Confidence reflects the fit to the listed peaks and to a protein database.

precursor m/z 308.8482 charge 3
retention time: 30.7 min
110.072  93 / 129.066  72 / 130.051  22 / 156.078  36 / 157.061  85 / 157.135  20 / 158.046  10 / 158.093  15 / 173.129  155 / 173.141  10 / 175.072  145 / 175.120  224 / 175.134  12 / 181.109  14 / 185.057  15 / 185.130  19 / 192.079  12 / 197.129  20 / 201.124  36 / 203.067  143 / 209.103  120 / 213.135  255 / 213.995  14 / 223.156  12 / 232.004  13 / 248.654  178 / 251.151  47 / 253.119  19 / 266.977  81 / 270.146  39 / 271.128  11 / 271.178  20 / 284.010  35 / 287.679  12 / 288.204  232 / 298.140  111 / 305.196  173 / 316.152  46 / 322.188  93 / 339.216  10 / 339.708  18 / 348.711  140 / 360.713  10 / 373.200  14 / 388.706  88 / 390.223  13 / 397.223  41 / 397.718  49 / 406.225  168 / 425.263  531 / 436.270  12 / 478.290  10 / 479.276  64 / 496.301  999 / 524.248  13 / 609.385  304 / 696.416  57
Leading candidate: IN[Deamidated]SLAHLR
Confidence: near certain
Alternatives: n/a
Theoretical neutral mass: 923.5189 Da; Bonds covered: 7 of 7; Source protein: Serine/threonine-protein kinase pim-1 (PIM1, P11309); Position in protein: 6-13; Species: Homo sapiens; Precursor neutral mass: 923.523 Da; Order not fixed by the main ion series: none
What each peak is:
110.072  93 immonium H / 129.066  72 unassigned / 130.051  22 unassigned / 156.078  36 unassigned / 157.061  85 unassigned / 157.135  20 int. LA-CO / 158.046  10 unassigned / 158.093  15 y1-NH3 / 173.129  155 unassigned / 173.141  10 unassigned / 175.072  145 int. N[Deamidated]S-CO / 175.120  224 y1 / 175.134  12 unassigned / 181.109  14 int. AH-CO / 185.057  15 int. N[Deamidated]S-H2O / 185.130  19 int. LA / 192.079  12 unassigned / 197.129  20 unassigned / 201.124  36 a2 / 203.067  143 int. N[Deamidated]S / 209.103  120 int. AH / 213.135  255 y3^2+ / 213.995  14 unassigned / 223.156  12 int. HL-CO / 232.004  13 unassigned / 248.654  178 y4^2+ / 251.151  47 int. HL / 253.119  19 unassigned / 266.977  81 unassigned / 270.146  39 unassigned / 271.128  11 unassigned / 271.178  20 y2-NH3 / 284.010  35 unassigned / 287.679  12 unassigned / 288.204  232 y2 / 298.140  111 b3-H2O / 305.196  173 y5^2+ / 316.152  46 b3 / 322.188  93 int. LAH / 339.216  10 unassigned / 339.708  18 y6-H2O^2+ / 348.711  140 y6^2+ / 360.713  10 unassigned / 373.200  14 unassigned / 388.706  88 unassigned / 390.223  13 unassigned / 397.223  41 y7-H2O^2+ / 397.718  49 unassigned / 406.225  168 y7^2+ / 425.263  531 y3 / 436.270  12 unassigned / 478.290  10 y4-H2O / 479.276  64 y4-NH3 / 496.301  999 y4 / 524.248  13 unassigned / 609.385  304 y5 / 696.416  57 y6

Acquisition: Sample origin: Homo sapiens. The proteins underwent trypsin digestion. Which fragmentation method? HCD.